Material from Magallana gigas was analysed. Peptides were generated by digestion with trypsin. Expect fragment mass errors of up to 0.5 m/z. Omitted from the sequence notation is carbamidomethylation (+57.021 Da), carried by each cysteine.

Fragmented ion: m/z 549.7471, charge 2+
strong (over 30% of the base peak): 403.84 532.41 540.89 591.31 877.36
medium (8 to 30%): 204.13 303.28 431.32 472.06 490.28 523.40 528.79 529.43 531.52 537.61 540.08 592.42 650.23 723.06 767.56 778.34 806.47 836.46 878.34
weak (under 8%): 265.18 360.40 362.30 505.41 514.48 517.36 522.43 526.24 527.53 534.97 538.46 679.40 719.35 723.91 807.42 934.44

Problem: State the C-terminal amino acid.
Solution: Lysine, symbol K.

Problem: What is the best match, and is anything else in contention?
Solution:
1. EYSQCQVGK 99%

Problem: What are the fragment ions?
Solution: y2 204.13, a2 265.18, y3 303.28, y6(2+) 360.40, b3-H2O 362.30, y7(2+) 403.84, y4 431.32, b4-H2O 490.28, parent-H2O(2+) 540.89, y5 591.31, y5 iso1 592.42, b5-H2O 650.23, y6 719.35, b6-H2O 778.34, y7 806.47, y7 iso1 807.42, b7-H2O 877.36, b8-H2O 934.44